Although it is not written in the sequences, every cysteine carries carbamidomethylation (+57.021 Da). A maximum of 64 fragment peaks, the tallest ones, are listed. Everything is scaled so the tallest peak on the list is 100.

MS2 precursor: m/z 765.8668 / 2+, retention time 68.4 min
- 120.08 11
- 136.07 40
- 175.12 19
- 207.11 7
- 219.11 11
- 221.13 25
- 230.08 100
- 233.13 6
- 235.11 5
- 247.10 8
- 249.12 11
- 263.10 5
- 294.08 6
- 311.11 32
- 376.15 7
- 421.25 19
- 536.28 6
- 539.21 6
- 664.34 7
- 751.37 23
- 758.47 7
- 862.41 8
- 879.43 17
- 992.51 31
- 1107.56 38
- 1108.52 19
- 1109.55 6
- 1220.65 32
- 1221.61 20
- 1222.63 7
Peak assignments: 120.08 immonium F | 175.12 y1+ | 235.11 DF-CO internal | 247.10 b2-CH4SO+ | 263.10 DF internal | 311.11 b2+ | 376.15 M(ox)ID internal | 421.25 y3+ | 536.28 y4+ | 539.21 b4+ | 664.34 y5+ | 751.37 y6+ | 862.41 y7-NH3+ | 879.43 y7+ | 992.51 y8+
Candidates, best first:
- YM(ox)IDLQSQDFVR [99%]
Monoisotopic mass: 1529.7184 Da
Mass error: +0.4 ppm
Share of listed intensity explained: 38%
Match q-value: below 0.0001
Species: Streptococcus pneumoniae
Measured neutral mass: 1529.719 Da
Residues whose order the peaks leave open: Y1-M2, I3-D4, F10-V11

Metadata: Species in the dataset: Streptococcus pneumoniae TIGR4 and Streptococcus pneumoniae D39. The sample: strain: TIGR4; genotype: wild type; material: cell lysate; extract: size-exclusion fractions 4-5, >10 kDa, SDS-PAGE band. Digestion: trypsin. Data acquired on Q Exactive HF.